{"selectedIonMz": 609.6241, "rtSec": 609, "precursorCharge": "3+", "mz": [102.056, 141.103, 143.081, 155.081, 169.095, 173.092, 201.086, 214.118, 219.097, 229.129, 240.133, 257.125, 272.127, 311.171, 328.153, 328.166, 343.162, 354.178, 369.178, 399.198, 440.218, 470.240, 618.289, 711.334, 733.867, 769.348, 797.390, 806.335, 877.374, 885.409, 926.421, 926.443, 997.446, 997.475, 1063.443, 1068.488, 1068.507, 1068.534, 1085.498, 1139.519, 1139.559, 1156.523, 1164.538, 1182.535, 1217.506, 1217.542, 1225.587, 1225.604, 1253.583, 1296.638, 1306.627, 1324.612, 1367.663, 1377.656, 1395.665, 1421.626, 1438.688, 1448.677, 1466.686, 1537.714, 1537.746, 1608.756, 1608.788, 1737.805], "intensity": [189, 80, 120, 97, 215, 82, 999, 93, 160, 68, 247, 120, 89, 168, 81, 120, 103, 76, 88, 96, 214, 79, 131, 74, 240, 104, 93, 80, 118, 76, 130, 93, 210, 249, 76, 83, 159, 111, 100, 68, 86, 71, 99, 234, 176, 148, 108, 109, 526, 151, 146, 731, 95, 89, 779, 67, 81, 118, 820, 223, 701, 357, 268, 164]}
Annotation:
mz,ion
219.10,y2 +EA
169.10,b2 +AP
240.13,b3 +A
311.17,b4 +A
440.22,b5 +E
797.39,b9
399.20,b9++
926.42,b10 +E
997.45,b11 +A
1068.49,b12 +A
1182.54,b14 +GG
1253.58,b15 +A
1324.61,b16 +A
1395.67,b17 +A
1466.69,b18 +A
1537.71,b19 +A
1608.76,b20 +A
1737.81,b21 +E
201.09,y2-H2O
272.13,y3-H2O
343.16,y4-H2O
1164.54,b14-H2O
618.29,b15-H2O++
1306.63,b16-H2O
1377.66,b17-H2O
1448.68,b18-H2O
141.10,a2
1225.59,a15
1438.69,a18
143.08,internal-AA
214.12,internal-AAA
257.13,internal-AAGG
369.18,internal-PAAE
102.06,E immonium
Hits:
- APAAEGGKDEAAGGAAAAAAEA (very high, 99%)
Chemical formula: C74H119N23O31
Calculated monoisotopic mass: 1825.8442 Da
Share of listed intensity explained: 67%

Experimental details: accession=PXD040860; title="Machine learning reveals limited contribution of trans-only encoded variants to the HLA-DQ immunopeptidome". This sample is of Homo sapiens origin. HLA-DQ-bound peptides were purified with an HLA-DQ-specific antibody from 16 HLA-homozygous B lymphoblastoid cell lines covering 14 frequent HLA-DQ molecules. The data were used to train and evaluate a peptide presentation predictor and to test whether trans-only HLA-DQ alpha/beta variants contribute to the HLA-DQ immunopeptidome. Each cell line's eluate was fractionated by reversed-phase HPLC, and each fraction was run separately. Sample conditions: run type: fraction series; strain: IHW09090; material: HLA-homozygous B lymphoblastoid cells; medium: RPMI with 15% fetal bovine serum and sodium pyruvate; extract: HLA-DQ-bound peptides (SPVL3 antibody affinity eluate); fraction: RP-HPLC fraction 16. Prep note: protease digestion skipped. Acquisition instrument: TripleTOF 5600.